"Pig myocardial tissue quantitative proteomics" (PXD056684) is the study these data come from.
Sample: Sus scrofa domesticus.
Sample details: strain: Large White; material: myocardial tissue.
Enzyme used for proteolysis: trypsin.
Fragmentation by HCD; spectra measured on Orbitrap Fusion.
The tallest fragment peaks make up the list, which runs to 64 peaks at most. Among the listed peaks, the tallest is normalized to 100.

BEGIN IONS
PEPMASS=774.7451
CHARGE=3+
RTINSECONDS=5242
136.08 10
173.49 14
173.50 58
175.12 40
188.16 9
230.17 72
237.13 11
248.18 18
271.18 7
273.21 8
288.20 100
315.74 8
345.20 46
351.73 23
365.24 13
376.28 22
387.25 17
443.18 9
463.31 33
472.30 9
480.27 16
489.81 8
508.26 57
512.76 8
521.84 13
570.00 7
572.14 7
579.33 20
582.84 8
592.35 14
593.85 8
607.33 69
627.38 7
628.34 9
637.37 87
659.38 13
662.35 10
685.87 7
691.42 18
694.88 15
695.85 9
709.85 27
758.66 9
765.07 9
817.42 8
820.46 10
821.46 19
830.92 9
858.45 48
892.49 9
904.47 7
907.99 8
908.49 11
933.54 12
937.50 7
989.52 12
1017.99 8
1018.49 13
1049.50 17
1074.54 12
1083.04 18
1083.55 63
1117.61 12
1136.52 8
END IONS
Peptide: [TMT6plex]-DYVPTEDSPRLEVESK[TMT6plex]
Conf.: 0.99
Mods: a TMT 6/10/11-plex tag on the N-terminus and a TMT 6/10/11-plex tag on K16 | Molecular formula: C96[13C]8H166N22[15N]2O35 | Matched intensity: 48% | Backbone bonds with an ion: 12 of 15 | Measured neutral mass: 2321.213 Da | Order taken from the database: P4-E6, P9-R10
Matched peaks:
637.37 → y9²⁺
230.17 → tag ion
607.33 → b3
508.26 → b2
858.45 → y13²⁺
345.20 → b1
463.31 → y2
376.28 → y1
579.33 → a3
691.42 → y4
1049.50 → b7
480.27 → a2
694.88 → y10²⁺
592.35 → y3
933.54 → y6
989.52 → y15²⁺
908.49 → y14²⁺+i
136.08 → Imm-Y
820.46 → y5
443.18 → internal PTED
907.99 → y14²⁺
1136.52 → b8
593.85 → y8²⁺